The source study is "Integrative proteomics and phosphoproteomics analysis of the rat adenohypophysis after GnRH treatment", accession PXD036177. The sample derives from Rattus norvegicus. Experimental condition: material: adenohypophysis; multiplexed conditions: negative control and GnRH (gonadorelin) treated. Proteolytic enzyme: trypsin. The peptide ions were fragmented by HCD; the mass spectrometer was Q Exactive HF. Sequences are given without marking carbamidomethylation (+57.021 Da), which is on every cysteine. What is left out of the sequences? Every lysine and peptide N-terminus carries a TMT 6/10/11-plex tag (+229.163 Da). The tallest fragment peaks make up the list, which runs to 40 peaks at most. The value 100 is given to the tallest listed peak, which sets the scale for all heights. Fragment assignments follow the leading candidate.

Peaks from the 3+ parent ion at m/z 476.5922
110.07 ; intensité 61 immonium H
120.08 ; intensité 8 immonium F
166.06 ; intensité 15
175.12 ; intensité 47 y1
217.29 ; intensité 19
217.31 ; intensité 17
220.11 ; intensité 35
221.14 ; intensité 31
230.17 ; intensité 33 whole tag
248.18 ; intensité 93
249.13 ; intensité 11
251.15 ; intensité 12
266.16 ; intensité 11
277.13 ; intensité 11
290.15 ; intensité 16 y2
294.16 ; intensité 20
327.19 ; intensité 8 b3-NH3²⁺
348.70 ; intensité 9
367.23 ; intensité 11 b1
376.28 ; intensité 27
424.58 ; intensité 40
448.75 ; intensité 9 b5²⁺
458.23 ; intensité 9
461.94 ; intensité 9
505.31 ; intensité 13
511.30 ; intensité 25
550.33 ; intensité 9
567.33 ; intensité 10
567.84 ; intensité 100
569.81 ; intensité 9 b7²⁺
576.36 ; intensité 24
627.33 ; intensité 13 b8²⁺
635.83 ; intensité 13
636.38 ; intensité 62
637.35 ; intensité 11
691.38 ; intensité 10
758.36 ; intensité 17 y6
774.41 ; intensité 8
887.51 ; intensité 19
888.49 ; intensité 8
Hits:
#1 HFRPELEDR (near certain)
Mods: only the fixed ones
Chemical formula: C60[13C]4H99N18[15N]O18
Monoisotopic mass: 1426.7520 Da
Share of listed intensity explained: 25%
Backbone bonds with an ion: 5 of 8